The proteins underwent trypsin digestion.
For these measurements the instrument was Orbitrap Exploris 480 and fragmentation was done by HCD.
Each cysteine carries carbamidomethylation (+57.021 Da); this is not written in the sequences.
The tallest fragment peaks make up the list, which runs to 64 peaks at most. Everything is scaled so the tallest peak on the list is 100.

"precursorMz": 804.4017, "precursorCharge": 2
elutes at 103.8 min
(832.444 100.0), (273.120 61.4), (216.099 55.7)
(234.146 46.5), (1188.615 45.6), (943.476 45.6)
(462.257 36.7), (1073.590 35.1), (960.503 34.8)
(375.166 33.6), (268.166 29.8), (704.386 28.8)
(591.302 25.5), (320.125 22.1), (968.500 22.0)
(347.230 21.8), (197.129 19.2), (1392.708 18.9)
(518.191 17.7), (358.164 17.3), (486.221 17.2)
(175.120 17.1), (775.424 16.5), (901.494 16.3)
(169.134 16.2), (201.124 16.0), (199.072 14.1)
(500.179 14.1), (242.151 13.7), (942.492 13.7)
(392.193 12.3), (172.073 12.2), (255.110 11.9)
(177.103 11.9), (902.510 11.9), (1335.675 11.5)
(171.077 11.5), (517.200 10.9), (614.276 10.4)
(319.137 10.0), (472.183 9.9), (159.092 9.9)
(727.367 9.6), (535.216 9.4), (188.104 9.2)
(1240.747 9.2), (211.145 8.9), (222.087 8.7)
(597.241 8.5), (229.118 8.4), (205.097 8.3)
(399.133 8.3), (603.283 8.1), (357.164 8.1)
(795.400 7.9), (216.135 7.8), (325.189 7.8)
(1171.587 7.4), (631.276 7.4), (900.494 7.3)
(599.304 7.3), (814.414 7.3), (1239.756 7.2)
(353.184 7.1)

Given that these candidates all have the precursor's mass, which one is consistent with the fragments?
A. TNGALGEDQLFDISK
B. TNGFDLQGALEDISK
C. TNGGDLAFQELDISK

Answer: B, TNGFDLQGALEDISK.

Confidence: almost certain
Ions assigned:
int. NG	172.073
int. GF-CO	177.103
a(2)	188.104
b(2)-NH3	199.072
int. IS	201.124
int. GF	205.097
b(2)	216.099
y(2)-H2O	216.135
int. DL	229.118
y(2)	234.146
int. LQ	242.151
b(3)-H2O	255.110
b(3)	273.120
int. GFD	320.125
y(3)	347.230
int. LED	358.164
y(4)	462.257
b(5)-H2O	517.200
b(5)-NH3	518.191
b(5)	535.216
y(5)	591.302
b(6)-NH3	631.276
y(6)	704.386
y(7)	775.424
precursor-H2O 2+	795.400
y(8)	832.444
y(9)-H2O	942.492
y(9)-NH3	943.476
y(9)	960.503
y(10)	1073.590
y(11)-NH3	1171.587
y(11)	1188.615
y(12)	1335.675
y(13)	1392.708